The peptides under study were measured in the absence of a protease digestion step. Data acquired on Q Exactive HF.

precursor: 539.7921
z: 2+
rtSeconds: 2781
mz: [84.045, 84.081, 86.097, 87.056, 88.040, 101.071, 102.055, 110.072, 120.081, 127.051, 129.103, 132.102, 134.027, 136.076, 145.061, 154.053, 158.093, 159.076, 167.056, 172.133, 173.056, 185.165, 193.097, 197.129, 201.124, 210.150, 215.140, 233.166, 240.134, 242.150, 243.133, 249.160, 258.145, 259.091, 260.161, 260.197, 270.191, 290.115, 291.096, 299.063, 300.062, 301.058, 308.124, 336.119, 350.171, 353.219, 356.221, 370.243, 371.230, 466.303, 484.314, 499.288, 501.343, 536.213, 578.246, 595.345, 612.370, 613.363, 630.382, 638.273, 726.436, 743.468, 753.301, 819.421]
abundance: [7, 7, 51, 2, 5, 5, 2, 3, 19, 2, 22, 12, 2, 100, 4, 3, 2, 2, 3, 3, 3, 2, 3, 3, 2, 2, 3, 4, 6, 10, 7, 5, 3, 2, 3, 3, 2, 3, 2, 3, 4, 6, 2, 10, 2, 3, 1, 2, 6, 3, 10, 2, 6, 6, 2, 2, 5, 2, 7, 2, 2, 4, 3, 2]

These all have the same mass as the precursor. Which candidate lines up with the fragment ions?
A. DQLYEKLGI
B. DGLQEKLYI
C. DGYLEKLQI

C
A count of matched b and y ions gives 1 for A, 2 for B and 9 for C.

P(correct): 99%
Interpreted peaks: 132.102: y1, 260.161: y2, 501.343: y4, 630.382: y5, 743.468: y6, 173.056: b2, 336.119: b3, 578.246: b5, 819.421: b7, 242.150: y2-H2O, 243.133: y2-NH3, 356.221: y3-NH3, 484.314: y4-NH3, 612.370: y5-H2O, 613.363: y5-NH3, 726.436: y6-NH3, 88.040: a1, 145.061: a2, 308.124: a3, 240.134: int EK-H2O, 258.145: int EK, 353.219: int LEK-H2O, 370.243: int KLQ, 371.230: int LEK, 499.288: int EKLQ, 84.045: immonium E-H2O, 84.081: immonium K-NH3, 86.097: immonium L/I, 101.071: immonium Q, 102.055: immonium E, 136.076: immonium Y